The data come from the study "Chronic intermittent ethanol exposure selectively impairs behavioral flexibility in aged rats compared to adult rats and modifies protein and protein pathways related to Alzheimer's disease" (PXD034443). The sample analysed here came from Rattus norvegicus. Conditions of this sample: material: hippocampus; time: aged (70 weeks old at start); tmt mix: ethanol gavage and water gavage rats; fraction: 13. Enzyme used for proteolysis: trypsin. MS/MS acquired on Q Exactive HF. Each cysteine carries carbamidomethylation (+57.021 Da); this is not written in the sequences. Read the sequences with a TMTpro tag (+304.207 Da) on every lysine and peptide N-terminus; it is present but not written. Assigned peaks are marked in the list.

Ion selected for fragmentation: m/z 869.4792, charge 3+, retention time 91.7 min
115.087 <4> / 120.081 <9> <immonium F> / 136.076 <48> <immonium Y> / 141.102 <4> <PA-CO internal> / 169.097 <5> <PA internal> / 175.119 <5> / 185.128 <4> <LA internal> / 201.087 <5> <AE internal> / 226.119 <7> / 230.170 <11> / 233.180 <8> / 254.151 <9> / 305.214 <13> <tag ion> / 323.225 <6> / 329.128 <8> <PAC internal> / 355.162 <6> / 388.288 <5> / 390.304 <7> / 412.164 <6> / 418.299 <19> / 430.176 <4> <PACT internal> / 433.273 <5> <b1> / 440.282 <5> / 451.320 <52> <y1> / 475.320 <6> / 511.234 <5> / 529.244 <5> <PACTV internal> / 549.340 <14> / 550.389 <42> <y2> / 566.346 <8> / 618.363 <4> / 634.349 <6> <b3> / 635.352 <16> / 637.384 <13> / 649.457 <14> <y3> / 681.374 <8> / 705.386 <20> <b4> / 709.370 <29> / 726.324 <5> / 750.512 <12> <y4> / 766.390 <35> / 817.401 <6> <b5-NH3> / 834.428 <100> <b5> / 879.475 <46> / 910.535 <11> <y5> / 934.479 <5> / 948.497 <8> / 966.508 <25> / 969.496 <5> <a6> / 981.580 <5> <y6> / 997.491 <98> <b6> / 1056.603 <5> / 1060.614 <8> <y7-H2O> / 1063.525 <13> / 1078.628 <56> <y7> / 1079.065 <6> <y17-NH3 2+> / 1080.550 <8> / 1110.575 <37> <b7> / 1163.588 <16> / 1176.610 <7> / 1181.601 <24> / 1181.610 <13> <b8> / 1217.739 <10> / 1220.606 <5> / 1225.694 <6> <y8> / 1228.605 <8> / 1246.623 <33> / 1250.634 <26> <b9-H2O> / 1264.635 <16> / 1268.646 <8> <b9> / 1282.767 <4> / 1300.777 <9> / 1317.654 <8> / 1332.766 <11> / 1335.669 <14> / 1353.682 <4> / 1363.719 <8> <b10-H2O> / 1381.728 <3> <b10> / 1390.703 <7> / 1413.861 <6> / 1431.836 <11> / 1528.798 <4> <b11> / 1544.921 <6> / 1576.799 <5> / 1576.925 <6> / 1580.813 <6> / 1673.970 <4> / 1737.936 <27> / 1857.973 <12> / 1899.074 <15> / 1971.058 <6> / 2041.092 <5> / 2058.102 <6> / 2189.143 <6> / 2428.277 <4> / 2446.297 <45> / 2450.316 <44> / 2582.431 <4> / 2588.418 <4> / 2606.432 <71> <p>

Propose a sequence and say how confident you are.
QSNAEYLASLFPACTVVK (99%)

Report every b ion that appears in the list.
b1, b3, b4, b5, b6, b7, b8, b9, b10 and b11.

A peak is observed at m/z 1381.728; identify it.
The peak at m/z 1381.728 is assigned to b10, which represents the first 10 residues (QSNAEYLASL), charge 1+.